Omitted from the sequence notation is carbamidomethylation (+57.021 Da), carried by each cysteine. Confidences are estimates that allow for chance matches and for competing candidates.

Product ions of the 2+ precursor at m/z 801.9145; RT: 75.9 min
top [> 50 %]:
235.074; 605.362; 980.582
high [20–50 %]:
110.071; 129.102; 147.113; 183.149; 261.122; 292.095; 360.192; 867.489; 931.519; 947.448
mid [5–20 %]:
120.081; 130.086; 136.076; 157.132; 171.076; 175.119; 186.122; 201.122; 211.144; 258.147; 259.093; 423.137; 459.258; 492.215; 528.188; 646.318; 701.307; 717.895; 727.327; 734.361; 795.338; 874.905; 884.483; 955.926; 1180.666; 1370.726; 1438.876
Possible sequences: {"M(ox)SGMTVLYVPYVVK": 0.98}
Modified residues: oxidation on M1
Error: -3.3 ppm
Precursor neutral mass: 1601.814 Da
Marked peaks: 605.36 [y5], 235.07 [b2], 980.58 [y8], 129.10 [y1-18], 292.10 [b3], 867.49 [y7], 147.11 [y1], 360.19 [internal YVP], 261.12 [internal PY], 130.09 [y1-17], 136.08 [immonium Y], 423.14 [b4], 201.12 [internal TV], 459.26 [internal VPYV], 171.08 [b2-64]

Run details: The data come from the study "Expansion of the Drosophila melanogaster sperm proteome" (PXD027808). organism=Drosophila melanogaster. Sample details: strain: w1118; material: sperm from seminal vesicles; time: 7 days old; medium: cornmeal medium. Proteolytic enzyme: trypsin. Instrument: Q Exactive.